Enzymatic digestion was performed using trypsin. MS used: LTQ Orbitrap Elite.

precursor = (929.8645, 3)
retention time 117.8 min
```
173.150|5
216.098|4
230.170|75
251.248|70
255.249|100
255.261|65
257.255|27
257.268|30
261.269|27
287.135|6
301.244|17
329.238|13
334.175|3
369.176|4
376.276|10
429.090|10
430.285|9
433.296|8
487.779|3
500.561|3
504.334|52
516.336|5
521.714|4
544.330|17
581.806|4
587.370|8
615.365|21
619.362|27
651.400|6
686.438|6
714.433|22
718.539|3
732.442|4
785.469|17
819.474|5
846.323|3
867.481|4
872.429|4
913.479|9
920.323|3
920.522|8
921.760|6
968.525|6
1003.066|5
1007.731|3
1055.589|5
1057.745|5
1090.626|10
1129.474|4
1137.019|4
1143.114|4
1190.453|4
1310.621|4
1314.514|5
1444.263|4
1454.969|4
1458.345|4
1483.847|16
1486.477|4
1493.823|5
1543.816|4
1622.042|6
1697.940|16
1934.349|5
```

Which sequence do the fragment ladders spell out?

The precursor at m/z 929.8645, charge 3+, has a neutral mass of 2786.572 Da.

y ions in order from the C-terminus, measured from water plus a proton (19.018):
y1 376.276: +357.258 = K(+229.16)
y2 433.296: +57.020 = G
y3 504.334: +71.038 = A
y4 619.362: +115.028 = maybe D
y5 732.442: +113.080 = L/I
y6 819.474: +87.032 = S
y7 920.522: +101.048 = T
y9 1090.626: +170.104 = a gap consistent with A + V, or G + L/I
Final y -> MH+: 1696.95 = unidentified residues

b ions, from the N-terminus, starting at a proton (1.007):
b1 329.238: +328.231 = V with the terminal +229.16
b2 430.285: +101.047 = T
b3 544.330: +114.045 = N
b4 615.365: +71.035 = A
b5 714.433: +99.068 = V
b6 785.469: +71.036 = A
b 1483.847: +698.378 = unidentified residues
b 1697.940: +214.093 = a gap consistent with D + V

Together the steps give [TMT6plex]-VTNAVA{698.378}{214.093}{170.104}TSL{115.028}AGK[TMT6plex], with each open stretch written as its mass. Each L may be isoleucine.

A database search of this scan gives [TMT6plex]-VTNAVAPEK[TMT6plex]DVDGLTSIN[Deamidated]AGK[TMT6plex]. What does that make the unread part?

PEK[TMT6plex]D accounts for the 698.378 gap (calc. 698.380).
VD accounts for the 214.093 gap (calc. 214.095).
GL accounts for the 170.104 gap (calc. 170.106).
N[Deamidated] accounts for the 115.028 gap (calc. 115.027).
Calculated mass 2786.563 Da; observed 2786.572 Da.

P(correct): 99%
Explained peaks: cleaved tag (230.170), int. TNA (287.135), a1 (301.244), b1 (329.238), y1 (376.276), b2 (430.285), y2 (433.296), y3 (504.334), a3 (516.336), b3 (544.330), a4 (587.370), b4 (615.365), y4 (619.362), a5 (686.438), b5 (714.433), y5 (732.442), b6 (785.469), y6 (819.474), int. PEK[TMT6plex]DVD (913.479), y7 (920.522), y9 (1090.626), b10 (1483.847), b12 (1697.940)